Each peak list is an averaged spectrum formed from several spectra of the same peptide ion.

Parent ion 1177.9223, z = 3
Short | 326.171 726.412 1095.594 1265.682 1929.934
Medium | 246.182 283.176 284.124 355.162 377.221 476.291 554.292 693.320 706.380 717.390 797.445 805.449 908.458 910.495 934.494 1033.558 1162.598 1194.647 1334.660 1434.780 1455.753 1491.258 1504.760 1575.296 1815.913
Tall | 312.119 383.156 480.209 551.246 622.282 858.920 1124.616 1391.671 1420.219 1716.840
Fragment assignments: {"y2+": 246.182, "a3+": 284.124, "b3+": 312.119, "internal PDI": 326.171, "a4+": 355.162, "y3+": 377.221, "b4+": 383.156, "y4+": 476.291, "b5+": 480.209, "b6+": 551.246, "b7+": 622.282, "b8+": 693.320, "y6+": 706.380, "y7+": 805.449, "b19++": 858.920, "b20++": 908.458, "y8+": 934.494, "y9+": 1033.558, "y10+": 1162.598, "y12+": 1334.660, "y13+": 1391.671, "y28++": 1420.219, "y29++": 1455.753, "y30++": 1491.258, "y14+": 1504.760, "y32++": 1575.296, "b19+": 1716.840, "b20+": 1815.913, "y18+": 1929.934}
Peptide candidates:
* Q(pyro)EAAPAAAPASAAGVKEVNVPDIGGDEVEVTEVMVK: 99%
Monoisotopic mass: 3530.7450 Da; Bond coverage: 20 of 35; Order taken from the database: Q1-A3, P9-V18, P21-D22, G25-D26, T31-E32, V35-K36

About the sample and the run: The sample was prepared from Escherichia coli. Ions fragmented via HCD.